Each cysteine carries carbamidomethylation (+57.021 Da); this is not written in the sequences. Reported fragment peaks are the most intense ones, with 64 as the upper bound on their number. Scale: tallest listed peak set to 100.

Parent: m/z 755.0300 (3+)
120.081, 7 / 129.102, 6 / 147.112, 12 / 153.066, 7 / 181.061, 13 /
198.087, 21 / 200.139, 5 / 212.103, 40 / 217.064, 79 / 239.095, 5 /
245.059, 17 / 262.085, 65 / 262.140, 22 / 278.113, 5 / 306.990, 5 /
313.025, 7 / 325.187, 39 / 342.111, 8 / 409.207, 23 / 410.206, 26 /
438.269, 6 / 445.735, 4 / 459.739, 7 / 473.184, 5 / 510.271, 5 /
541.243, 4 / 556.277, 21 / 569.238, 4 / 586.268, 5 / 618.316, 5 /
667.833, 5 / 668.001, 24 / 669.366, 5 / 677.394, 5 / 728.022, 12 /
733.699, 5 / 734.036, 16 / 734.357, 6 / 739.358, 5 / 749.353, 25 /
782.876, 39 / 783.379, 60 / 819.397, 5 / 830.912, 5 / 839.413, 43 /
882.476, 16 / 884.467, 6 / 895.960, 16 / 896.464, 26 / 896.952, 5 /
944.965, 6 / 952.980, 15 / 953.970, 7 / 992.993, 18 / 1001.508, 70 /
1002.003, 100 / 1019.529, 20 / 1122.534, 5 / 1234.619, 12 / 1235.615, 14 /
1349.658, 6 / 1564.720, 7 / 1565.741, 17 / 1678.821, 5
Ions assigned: 147.112 -> y1 +K, 262.140 -> y2 +D, 409.207 -> y3 +F, 556.277 -> y4 +F, 669.366 -> y5 +L, 882.476 -> y7 +VN, 1019.529 -> y8 +H, 510.271 -> y8++, 1234.619 -> y10 +SQ, 1349.658 -> y11 +D, 739.358 -> y12++ +Q, 1564.720 -> y13 +S, 782.876 -> y13++, 839.413 -> y14++ +L, 895.960 -> y15++ +I, 952.980 -> y16++ +N, 1001.508 -> y17++ +P, 262.085 -> b2 +M[+15.9949]N, 473.184 -> b4 +PN, 586.268 -> b5 +I, 129.102 -> y1-H2O, 830.912 -> y14-NH3++, 992.993 -> y17-NH3++, 198.087 -> b2-CH4SO, 245.059 -> b2-NH3, 342.111 -> b3-NH3, 569.238 -> b5-NH3, 733.699 -> prec-CH4SO+++, 749.353 -> prec-NH3+++, 212.103 -> int NP, 325.187 -> int PNI, 438.269 -> int PNIL, 120.081 -> imm(F), 783.379 -> y13++ M+1, 896.464 -> y15++ M+1, 1002.003 -> y17++ M+1, 1235.615 -> y10 M+1
Possible sequences:
1) M[+15.9949]NPNILSQDSQHVNLFFDK (99%)
Formula: C99H151N27O32S
Error: -2.5 ppm
Source protein: Centrosomal protein of 162 kDa (CEP162, Q5TB80)
Location: 390-408
Protein's organism: Homo sapiens
Neutral mass: 2262.068 Da
Order taken from the database: M1-N2, S10-Q11, V13-N14

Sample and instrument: The sample originates from Homo sapiens. Digestion of the proteins employed trypsin. MS2 fragmentation method: HCD.